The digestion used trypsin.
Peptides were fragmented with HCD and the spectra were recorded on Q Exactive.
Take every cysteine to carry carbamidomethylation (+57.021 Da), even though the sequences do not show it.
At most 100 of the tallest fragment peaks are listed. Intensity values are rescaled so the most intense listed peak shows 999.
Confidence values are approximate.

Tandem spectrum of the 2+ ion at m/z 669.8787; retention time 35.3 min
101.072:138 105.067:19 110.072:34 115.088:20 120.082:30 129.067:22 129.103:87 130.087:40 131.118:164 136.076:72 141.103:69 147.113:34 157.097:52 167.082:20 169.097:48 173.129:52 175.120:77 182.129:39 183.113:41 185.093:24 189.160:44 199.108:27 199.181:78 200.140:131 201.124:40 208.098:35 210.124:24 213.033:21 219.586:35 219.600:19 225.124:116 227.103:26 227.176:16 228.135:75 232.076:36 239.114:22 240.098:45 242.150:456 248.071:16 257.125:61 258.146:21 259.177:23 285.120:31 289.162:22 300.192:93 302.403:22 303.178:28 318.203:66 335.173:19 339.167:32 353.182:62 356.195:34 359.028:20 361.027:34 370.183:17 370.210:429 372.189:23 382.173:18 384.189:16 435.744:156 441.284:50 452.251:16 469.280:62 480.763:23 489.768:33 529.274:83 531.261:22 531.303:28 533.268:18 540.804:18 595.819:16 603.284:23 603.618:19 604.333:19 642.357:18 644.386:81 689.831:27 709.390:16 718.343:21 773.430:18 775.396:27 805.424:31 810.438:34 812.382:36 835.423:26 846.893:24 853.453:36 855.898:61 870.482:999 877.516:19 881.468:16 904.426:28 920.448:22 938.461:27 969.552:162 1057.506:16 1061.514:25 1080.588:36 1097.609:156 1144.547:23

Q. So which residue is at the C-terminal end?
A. Arginine, written R.

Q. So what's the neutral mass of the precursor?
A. The neutral mass is 1337.743 Da, from (m/z − 1.00728) × 2.

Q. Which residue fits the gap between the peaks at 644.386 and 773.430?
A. A residue mass of 129.043, that of glutamate (E), matches the observed gap of 129.044.

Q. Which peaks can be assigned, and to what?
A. y1+ +R (175.12); y2+ +N (289.16); y3+ +K[GG] (531.30); y4+ +L (644.39); y5+ +E (773.43); y6+ +P (870.48); y6++ (435.74); y7+ +V (969.55); y8+ +Q (1097.61); b2+ +LQ (242.15); b3+ +Q (370.21); b4+ +V (469.28); y6-NH3+ (853.45); y8-NH3+ (1080.59); y9-H2O++ (604.33); b2-NH3+ (225.12); b3-NH3+ (353.18); b4-NH3+ (452.25); a4+ (441.28); internal PE-CO (199.11); internal QV-CO (200.14); internal PE (227.10); internal QV (228.14); internal QQ (257.13); internal QQV (356.20); imm Q (101.07)

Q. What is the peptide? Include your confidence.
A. LQQVPELK[GG]NR
ID confidence: 99%
Close rivals: none

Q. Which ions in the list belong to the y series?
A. y1, y2, y3, y4, y5, y6, y7 and y8.

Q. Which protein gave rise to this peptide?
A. TBC1 domain family member 17 (TBC1D17, Q9HA65), residues 296 to 305.